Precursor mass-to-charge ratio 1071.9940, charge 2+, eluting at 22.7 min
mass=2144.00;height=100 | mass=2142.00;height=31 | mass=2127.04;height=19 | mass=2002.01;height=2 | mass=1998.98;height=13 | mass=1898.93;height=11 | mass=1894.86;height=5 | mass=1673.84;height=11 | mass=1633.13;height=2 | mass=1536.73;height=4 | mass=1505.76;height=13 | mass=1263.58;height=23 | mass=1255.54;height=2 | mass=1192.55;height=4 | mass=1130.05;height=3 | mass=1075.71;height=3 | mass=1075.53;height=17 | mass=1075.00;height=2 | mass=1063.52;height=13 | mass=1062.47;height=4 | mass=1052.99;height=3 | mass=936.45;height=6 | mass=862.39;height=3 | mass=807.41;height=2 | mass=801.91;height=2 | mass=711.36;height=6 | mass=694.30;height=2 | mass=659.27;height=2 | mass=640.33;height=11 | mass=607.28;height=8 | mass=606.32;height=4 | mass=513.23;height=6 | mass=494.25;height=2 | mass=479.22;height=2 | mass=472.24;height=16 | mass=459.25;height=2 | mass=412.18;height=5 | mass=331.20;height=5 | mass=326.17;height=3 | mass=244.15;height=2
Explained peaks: 331.20 is y_3 +SPK | 459.25 is y_4 +Q | 606.32 is y_5 +F | 1063.52 is y_9 | 1192.55 is y_10 +E | 1263.58 is y_11 +A | 1536.73 is y_14 +SSV | 1894.86 is y_17 +QTE | 607.28 is b_5 | 694.30 is b_6 +S | 862.39 is b_8-H2O | 1062.47 is b_10-H2O
Interpretation: TFQTESSVAEQEAEFQSPK (99%)
Explained intensity: 20%; Bonds covered: 9 of 18; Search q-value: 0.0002; Species: Homo sapiens; Measured neutral mass: 2141.973 Da; Termini: one end was not made by the enzyme

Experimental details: The sample was taken from Homo sapiens. Proteolytic enzyme: trypsin. Acquired on maXis.